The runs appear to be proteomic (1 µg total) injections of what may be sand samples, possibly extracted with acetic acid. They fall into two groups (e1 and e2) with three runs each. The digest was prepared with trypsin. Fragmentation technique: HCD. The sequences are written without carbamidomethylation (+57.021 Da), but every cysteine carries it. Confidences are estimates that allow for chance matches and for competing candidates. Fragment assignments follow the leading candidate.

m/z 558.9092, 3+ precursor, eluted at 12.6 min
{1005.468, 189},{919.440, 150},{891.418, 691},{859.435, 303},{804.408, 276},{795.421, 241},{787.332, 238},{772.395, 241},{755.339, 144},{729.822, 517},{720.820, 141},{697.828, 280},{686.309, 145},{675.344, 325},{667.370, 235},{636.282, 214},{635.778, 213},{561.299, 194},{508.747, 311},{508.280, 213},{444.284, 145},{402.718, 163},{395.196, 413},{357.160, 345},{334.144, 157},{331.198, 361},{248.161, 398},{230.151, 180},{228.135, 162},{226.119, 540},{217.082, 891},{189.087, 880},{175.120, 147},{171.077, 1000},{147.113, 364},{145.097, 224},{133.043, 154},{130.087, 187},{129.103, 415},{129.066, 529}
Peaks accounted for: 217.082: b(2), 189.087: a(2), 729.822: y(12)++, 129.103: y(1)-H2O, 395.196: y(3), 248.161: y(2), 147.113: y(1), 331.198: y(3)-CH4SO, 697.828: y(12)-CH4SO++, 772.395: y(6), 795.421: y(7)-CH4SO, 787.332: y(13)++, 636.282: y(10)++ isotope, 508.280: y(4), 635.778: y(10)++, 130.087: y(1)-NH3, 230.151: y(2)-H2O, 133.043: C(cam) immonium, 444.284: y(4)-CH4SO, 686.309: y(11)++, 755.339: y(13)-CH4SO++, 720.820: y(12)-H2O++
Candidate: TDSTCNHSTYIM(ox)TK, secure, 99%
Chemical formula: C67H107N19O27S2; Theoretical neutral mass: 1673.7025 Da; Intensity explained: 54%; Cleavages seen: 9 of 13; Measured neutral mass: 1673.706 Da; Order not fixed by the main ion series: C5-S8, T9-Y10